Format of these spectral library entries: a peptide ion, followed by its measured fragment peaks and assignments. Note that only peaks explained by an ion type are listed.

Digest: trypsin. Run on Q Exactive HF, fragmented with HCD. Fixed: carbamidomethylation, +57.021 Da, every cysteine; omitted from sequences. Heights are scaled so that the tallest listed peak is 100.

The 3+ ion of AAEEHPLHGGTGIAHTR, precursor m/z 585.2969
102.055 [11.6] [Imm-E]  110.071 [100.0] [Imm-H]
115.087 [19.7] [a2+]  143.082 [17.2] [b2+]
158.091 [4.0] [y1-NH3+]  173.091 [4.7] [int(AE-CO)]
175.118 [11.1] [y1+]  181.108 [2.6] [int(AH-CO)]
183.076 [3.4] [int(AE-H2O)]  201.086 [3.1] [int(AE)]
209.103 [3.3] [int(AH)]  231.096 [3.4] [int(EE-CO)]
235.118 [3.5] [int(HP)]  241.081 [4.2] [int(EE-H2O)]
249.097 [5.1] [int(EH-H2O)]  259.091 [3.4] [int(EE)]
267.108 [6.1] [int(EH)]  272.123 [2.8] [b3+]
276.165 [3.3] [y2+]  348.200 [3.0] [int(HPL)]
378.141 [4.4] [int(EEH-H2O)]  396.149 [5.5] [int(EEH)]
413.224 [3.9] [y3+]  467.183 [2.6] [int(AEEH)]
484.261 [13.8] [y4+]  494.756 [2.7] [y10-H2O++]
503.758 [14.1] [y10++]  510.227 [4.2] [a5+]
538.222 [4.2] [b5+]  599.828 [3.9] [y12-H2O++]
608.831 [11.4] [y12++]  654.363 [6.3] [y6+]
668.353 [6.3] [y13-H2O++]  755.411 [2.8] [y7+]
797.891 [3.0] [y15-NH3++]  806.397 [4.0] [y15++]
812.430 [5.3] [y8+]  869.455 [19.1] [y9+]
1006.507 [5.2] [y10+]  1119.588 [3.3] [y11+]
1216.640 [7.5] [y12+]
P(correct): 0.99

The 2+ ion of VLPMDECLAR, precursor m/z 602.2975
102.055 [22.4] [Imm-E]  104.053 [8.3] [Imm-M]
112.087 [10.5] [Imm-R-NH3]  158.093 [8.5] [y1-NH3+]
175.119 [64.4] [y1+]  185.165 [70.4] [a2+]
213.159 [17.0] [b2+]  246.155 [8.3] [y2+]
344.127 [15.2] [int(PMD)]  473.169 [8.6] [int(PMDE)]
496.219 [58.1] [y8++]  519.269 [24.0] [y4+]
648.312 [43.2] [y5+]  763.339 [100.0] [y6+]
894.380 [80.4] [y7+]  991.430 [68.3] [y8+]
P(correct): 0.99

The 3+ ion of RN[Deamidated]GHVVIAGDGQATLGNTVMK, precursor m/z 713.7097
101.071 [15.0] [Imm-Q]  110.072 [20.9] [Imm-H]
129.103 [42.5] [y1-H2O+]  130.087 [13.9] [y1-NH3+]
147.113 [27.8] [y1+]  233.612 [15.1] [b4++]
261.127 [14.9] [y2-NH3+]  272.135 [33.2] [b2+]
278.154 [16.0] [y2+]  283.146 [88.2] [b5++]
332.681 [100.0] [b6++]  389.224 [32.9] [b7++]
466.218 [49.3] [b4+]  547.276 [29.2] [b5-H2O+]
565.286 [37.0] [b5+]  603.308 [13.7] [b12++]
636.361 [13.5] [a6+]  649.337 [32.9] [y6+]
664.353 [54.5] [b6+]  762.416 [17.2] [y7+]
777.439 [22.3] [b7+]  863.460 [30.9] [y8+]
934.493 [27.0] [y9+]
P(correct): 0.90